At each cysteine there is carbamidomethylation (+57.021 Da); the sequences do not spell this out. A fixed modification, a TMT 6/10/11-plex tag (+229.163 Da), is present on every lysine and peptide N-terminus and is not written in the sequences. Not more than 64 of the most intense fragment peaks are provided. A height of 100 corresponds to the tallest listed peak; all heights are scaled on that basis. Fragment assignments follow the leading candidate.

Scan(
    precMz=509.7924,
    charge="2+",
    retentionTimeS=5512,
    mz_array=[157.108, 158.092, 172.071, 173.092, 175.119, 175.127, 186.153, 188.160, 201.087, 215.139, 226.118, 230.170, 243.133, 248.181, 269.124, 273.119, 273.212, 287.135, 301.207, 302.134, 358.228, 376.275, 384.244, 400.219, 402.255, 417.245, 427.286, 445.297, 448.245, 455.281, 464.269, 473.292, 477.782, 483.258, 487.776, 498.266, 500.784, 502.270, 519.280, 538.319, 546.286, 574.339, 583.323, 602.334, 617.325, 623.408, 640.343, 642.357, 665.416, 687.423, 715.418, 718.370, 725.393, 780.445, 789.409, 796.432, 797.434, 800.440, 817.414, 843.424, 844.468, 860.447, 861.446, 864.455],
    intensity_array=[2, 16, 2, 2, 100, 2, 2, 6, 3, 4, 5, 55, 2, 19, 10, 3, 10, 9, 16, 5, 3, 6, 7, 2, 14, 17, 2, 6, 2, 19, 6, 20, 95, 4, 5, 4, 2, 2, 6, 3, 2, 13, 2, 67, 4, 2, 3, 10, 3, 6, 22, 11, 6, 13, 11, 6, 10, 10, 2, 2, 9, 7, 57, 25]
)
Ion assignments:
175.12 → y1+ +R
417.25 → y3+ +LE
546.29 → y4+ +E
617.33 → y5+ +A
718.37 → y6+ +T
301.21 → b1+ +A
402.26 → b2+ +T
473.29 → b3+ +A
602.33 → b4+ +E
715.42 → b5+ +L
844.47 → b6+ +E
157.11 → y1-H2O+
158.09 → y1-NH3+
287.14 → y2-NH3+
400.22 → y3-NH3+
384.24 → b2-H2O+
455.28 → b3-H2O+
273.21 → a1+
445.30 → a3+
574.34 → a4+
687.42 → a5+
500.78 → p-H2O++
173.09 → TA internal
201.09 → AE internal
215.14 → EL-CO internal
243.13 → EL internal
302.13 → TAE internal
230.17 → whole tag
Match: ATAELER (very strong, 99%)
Intensity explained: 56% | Backbone bonds with an ion: 6 of 6 | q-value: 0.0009 | From protein: Pleckstrin homology domain-containing family A member 5 (PLEKHA5, Q9HAU0) | Residues: 711-717 | Taxon: Homo sapiens | Stretches of unproven order: none

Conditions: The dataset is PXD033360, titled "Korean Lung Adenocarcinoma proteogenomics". This one is from Homo sapiens. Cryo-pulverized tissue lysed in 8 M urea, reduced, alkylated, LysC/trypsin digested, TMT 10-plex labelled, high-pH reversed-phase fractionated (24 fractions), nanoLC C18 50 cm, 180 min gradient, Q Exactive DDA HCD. Conditions of this sample: material: lung tissue; clinical group: never-smoker lung adenocarcinoma without EGFR or ALK alteration; extract: tryptic peptides, high-pH reversed-phase fraction, global proteome; fraction: 14. Proteolysis: trypsin. The instrument in this experiment was Q Exactive; ions were fragmented by HCD.